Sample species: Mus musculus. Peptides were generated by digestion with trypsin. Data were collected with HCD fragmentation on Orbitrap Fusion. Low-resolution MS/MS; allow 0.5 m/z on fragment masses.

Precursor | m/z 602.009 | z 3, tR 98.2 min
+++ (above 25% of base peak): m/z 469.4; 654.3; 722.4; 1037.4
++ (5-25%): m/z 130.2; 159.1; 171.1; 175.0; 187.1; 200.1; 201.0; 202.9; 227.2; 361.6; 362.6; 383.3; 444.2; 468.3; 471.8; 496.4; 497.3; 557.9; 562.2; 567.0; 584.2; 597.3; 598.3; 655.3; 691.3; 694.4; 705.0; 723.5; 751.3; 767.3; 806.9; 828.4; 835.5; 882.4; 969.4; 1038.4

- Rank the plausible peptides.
  ILRLPELSDLGQFFR (prob. 0.99)

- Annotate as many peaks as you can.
  175.0 [y(1)]; 469.4 [y(3)]; 597.3 [y(4)]; 654.3 [y(5)]; 767.3 [y(6)]; 882.4 [y(7)]; 969.4 [y(8)]; 227.2 [b(2)]; 383.3 [b(3)]; 496.4 [b(4)]; 722.4 [b(6)]; 361.6 [b(6)++]; 835.5 [b(7)]; 1037.4 [b(9)]; 567.0 [b(10)-H2O++]; 468.3 [a(4)]; 694.4 [a(6)]; 655.3 [y(5) isotope]; 723.5 [b(6) isotope]; 1038.4 [b(9) isotope]

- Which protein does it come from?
  Long-chain-fatty-acid--CoA ligase 6 (Acsl6, Q91WC3), residues 9 to 23.

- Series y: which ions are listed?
  y1, y3, y4, y5, y6, y7 and y8.